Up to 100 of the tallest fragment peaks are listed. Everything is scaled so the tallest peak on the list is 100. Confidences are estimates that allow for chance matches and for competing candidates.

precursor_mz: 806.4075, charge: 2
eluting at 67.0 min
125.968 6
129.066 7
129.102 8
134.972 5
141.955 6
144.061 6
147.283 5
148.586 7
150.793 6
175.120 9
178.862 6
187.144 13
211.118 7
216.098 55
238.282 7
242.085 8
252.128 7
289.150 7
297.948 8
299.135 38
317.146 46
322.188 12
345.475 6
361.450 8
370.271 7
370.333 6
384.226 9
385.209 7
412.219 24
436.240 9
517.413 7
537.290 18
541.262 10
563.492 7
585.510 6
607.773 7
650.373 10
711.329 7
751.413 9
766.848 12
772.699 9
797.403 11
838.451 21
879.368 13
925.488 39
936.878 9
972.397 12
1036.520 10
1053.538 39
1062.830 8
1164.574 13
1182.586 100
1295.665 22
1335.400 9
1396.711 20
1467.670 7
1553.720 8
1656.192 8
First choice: TNTIEQSSTITSTTK (almost certain)
PTMs: none
Formula: C65H114N18O29
Bonds covered: 10 of 14
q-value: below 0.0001
Observed mass: 1610.800 Da
Residues the ladder does not order: T1-N2, S12-K15
Peak labels:
| m/z | ion |
|---|---|
| 436.240 | y4 |
| 537.290 | y5 +T |
| 650.373 | y6 +I |
| 751.413 | y7 +T |
| 838.451 | y8 +S |
| 925.488 | y9 +S |
| 1053.538 | y10 +Q |
| 1182.586 | y11 +E |
| 1295.665 | y12 +I |
| 1396.711 | y13 +T |
| 216.098 | b2 +TN |
| 317.146 | b3 +T |
| 129.102 | y1-H2O |
| 1036.520 | y10-NH3 |
| 1164.574 | y11-H2O |
| 299.135 | b3-H2O |
| 412.219 | b4-H2O |
| 541.262 | b5-H2O |
| 289.150 | a3 |
| 797.403 | p-H2O 2+ |

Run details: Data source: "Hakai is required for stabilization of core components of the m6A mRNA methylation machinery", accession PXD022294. Origin (species): Drosophila melanogaster. Experimental condition: strain: S2R+; material: cells; genotype: control knockdown (lacZ dsRNA). The digestion used trypsin. Mass spectrometer Q Exactive Plus, fragmentation HCD.